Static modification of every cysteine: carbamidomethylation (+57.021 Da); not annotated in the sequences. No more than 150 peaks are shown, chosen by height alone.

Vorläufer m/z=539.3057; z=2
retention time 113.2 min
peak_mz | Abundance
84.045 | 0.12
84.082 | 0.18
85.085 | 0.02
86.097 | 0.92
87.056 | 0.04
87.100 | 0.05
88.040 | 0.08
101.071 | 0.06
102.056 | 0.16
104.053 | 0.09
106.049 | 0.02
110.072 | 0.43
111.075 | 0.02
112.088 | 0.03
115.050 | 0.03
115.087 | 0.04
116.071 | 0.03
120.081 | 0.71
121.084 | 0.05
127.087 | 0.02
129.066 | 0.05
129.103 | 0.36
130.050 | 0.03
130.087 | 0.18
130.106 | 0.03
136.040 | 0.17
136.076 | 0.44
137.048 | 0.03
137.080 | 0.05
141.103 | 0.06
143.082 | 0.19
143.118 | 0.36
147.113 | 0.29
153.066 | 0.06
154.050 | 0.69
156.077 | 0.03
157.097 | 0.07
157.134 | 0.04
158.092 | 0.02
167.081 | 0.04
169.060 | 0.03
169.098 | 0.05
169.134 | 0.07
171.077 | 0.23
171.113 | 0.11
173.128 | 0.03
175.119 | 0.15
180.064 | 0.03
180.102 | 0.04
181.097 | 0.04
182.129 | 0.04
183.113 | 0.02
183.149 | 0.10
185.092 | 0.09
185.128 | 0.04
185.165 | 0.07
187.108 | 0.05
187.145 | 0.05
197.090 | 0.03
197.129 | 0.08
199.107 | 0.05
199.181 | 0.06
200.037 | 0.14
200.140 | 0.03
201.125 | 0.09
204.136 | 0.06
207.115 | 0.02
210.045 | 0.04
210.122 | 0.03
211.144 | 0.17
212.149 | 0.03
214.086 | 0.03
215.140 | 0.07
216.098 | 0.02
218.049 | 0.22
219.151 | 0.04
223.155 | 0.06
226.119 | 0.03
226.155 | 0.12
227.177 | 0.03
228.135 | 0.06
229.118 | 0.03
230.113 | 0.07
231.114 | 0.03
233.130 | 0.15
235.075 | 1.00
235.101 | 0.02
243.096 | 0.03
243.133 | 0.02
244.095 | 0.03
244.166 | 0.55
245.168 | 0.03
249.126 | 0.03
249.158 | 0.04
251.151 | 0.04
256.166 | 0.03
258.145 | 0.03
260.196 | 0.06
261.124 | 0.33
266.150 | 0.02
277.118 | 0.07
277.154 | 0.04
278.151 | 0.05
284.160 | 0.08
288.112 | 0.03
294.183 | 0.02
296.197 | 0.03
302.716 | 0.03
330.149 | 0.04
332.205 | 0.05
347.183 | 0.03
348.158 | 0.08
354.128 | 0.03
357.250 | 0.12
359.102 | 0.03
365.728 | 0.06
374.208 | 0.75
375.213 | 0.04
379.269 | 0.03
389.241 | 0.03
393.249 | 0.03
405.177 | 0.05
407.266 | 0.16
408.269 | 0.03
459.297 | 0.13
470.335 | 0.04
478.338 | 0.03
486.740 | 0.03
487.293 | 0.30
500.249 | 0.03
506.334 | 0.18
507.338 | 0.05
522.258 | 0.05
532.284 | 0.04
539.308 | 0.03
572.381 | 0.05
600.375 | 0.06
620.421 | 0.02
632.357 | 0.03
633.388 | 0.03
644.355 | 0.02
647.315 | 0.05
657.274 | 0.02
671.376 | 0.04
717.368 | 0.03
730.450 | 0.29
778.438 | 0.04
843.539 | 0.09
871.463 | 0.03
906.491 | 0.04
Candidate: SM(ox)LPYLLPK, 99%
Formula: C51H84N10O13S | Theoretical neutral mass: 1076.5940 Da | Error: +2.6 ppm | Intensity explained: 43% | Bond coverage: 6 of 8 | Organism: Caenorhabditis elegans | Observed mass: 1076.597 Da | Residues the ladder does not order: S1-M2, P4-Y5
Peak identities: 84.082 K-17 immonium, 85.085 K-17 immonium 13C, 86.097 L/I immonium, 87.100 L/I immonium 13C, 104.053 M immonium, 129.103 y1-18, 130.087 y1-17, 130.106 y1-18 13C, 136.076 Y immonium, 137.080 Y immonium 13C, 147.113 y1, 171.077 b2-64, 226.155 y2-18, 235.075 b2, 244.166 y2, 245.168 y2 13C, 284.160 b3-64, 330.149 b3-18, 348.158 b3, 357.250 y3, 365.728 y6^2+, 374.208 internal-LPY, 375.213 internal-LPY 13C, 470.335 y4, 487.293 internal-LPYL, 539.308 parent^2+, 730.450 y6, 843.539 y7
Further peaks fit a co-eluting peptide: AVGAFEILEK, 2+, precursor 538.80. Ions: 171.113 b2, 228.135 b3, 389.241 y3, 778.438 y6, 906.491 y8

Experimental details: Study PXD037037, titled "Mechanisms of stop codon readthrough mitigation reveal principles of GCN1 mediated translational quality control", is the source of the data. The study covers Caenorhabditis elegans and Homo sapiens. Protein cleavage by trypsin. Mass spectrometer Q Exactive HF, fragmentation HCD.